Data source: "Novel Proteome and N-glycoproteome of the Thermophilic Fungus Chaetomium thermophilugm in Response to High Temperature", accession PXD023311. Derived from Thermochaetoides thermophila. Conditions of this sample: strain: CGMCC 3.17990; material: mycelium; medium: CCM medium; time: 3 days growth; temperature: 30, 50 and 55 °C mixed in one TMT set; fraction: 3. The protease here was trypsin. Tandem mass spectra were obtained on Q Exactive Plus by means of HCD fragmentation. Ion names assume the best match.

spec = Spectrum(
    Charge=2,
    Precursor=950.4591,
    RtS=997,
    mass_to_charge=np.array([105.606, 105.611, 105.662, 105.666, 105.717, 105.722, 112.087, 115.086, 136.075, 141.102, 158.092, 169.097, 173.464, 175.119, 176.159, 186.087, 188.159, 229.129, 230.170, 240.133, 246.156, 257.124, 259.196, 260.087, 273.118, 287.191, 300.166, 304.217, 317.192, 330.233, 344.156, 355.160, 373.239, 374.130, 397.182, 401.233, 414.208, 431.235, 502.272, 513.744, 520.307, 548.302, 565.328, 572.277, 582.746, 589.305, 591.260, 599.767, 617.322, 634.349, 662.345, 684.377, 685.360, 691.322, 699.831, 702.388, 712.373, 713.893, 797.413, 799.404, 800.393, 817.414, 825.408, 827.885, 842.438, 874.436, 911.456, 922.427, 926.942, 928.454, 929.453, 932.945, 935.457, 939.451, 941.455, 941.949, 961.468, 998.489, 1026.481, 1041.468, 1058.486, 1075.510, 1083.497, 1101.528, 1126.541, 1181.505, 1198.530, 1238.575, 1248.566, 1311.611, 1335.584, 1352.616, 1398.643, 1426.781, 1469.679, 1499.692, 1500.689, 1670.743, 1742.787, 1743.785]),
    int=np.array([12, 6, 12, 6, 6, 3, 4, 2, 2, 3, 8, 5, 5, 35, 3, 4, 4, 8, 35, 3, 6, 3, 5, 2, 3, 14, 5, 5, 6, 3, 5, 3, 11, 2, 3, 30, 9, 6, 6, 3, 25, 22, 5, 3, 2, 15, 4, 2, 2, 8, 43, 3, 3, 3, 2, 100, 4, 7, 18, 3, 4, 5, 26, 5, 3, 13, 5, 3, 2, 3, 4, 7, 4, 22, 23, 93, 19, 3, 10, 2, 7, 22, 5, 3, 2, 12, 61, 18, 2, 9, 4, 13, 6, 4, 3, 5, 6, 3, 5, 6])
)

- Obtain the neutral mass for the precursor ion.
  M = (m/z − 1.00728) × 2 = 1898.904 Da.

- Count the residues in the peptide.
  Number of residues: 16.

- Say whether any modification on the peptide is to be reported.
  Yes: a TMT 6/10/11-plex tag on the N-terminus.

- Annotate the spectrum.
    112.087 Imm-R-NH3
  136.075 Imm-Y
  158.092 y1-NH3
  175.119 y1
  186.087 internal AN
  229.129 y2-NH3
  230.170 tag ion
  246.156 y2
  257.124 internal ANA
  259.196 a1
  260.087 internal SGD
  273.118 internal SAN
  287.191 b1
  300.166 y3-NH3
  317.192 y3
  344.156 internal SANA
  373.239 a2
  374.130 internal NSGD
  401.233 b2
  414.208 y4-NH3
  431.235 y4
  502.272 y5
  520.307 a3
  548.302 b3
  572.277 y6-NH3
  589.305 y6
  634.349 a4
  662.345 b4
  684.377 y7-H2O
  685.360 y7-NH3
  702.388 y7
  797.413 a5
  799.404 y8-H2O
  800.393 y8-NH3
  817.414 y8
  825.408 b5
  874.436 y9
  911.456 a6
  922.427 b6-NH3
  939.451 b6
  941.455 precursor-H2O^2+
  941.949 precursor-NH3^2+
  961.468 y10
  998.489 a7
  1026.481 b7
  1058.486 y11-NH3
  1075.510 y11
  1083.497 b8
  1181.505 b9-NH3
  1198.530 b9
  1238.575 y12
  1311.611 b10
  1335.584 y13-NH3
  1352.616 y13
  1398.643 b11
  1469.679 b12
  1499.692 y14
  1500.689 y14 13C

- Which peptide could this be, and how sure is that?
  [+229.1629]-GNFNYNSGDISANAAR
Estimated probability: 99%

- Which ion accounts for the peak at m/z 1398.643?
  The ion at m/z 1398.643 is b11, corresponding to the first 11 residues (GNFNYNSGDIS), charge 1+.